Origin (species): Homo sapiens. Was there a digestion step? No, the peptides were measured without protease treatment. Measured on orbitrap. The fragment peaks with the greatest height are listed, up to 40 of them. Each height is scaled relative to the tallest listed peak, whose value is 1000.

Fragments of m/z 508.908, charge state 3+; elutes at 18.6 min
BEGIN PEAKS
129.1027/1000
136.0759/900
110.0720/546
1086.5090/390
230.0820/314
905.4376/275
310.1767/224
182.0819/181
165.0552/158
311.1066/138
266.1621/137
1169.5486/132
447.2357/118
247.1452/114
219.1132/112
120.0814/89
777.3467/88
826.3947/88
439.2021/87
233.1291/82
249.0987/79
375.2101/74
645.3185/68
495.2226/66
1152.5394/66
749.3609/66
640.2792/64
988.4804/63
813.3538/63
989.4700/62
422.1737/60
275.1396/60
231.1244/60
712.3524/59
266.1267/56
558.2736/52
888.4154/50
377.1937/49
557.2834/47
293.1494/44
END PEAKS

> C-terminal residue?
Tyrosine, i.e. Y.

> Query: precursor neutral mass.
Multiplying (m/z − 1.00728) by 3 gives a neutral mass of 1523.702 Da.

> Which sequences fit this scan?
KYM(ox)PYNHQHKY
ID confidence: 0.99

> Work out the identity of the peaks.
immonium H = 110.0720, immonium Y = 136.0759, y1 = 182.0819, HQ internal = 266.1267, HK internal = 266.1621, b2-NH3 = 275.1396, y2-NH3 = 293.1494, y2 = 310.1767, YM(ox) internal = 311.1066, b3-NH3 = 422.1737, b3 = 439.2021, y3 = 447.2357, y4-H2O = 557.2834, y4-NH3 = 558.2736, y5 = 712.3524, b6-CH4SO = 749.3609, PYNHQH internal = 777.3467, b6 = 813.3538, y6 = 826.3947, y7 = 989.4700, y8 = 1086.5090, y9-CH4SO = 1169.5486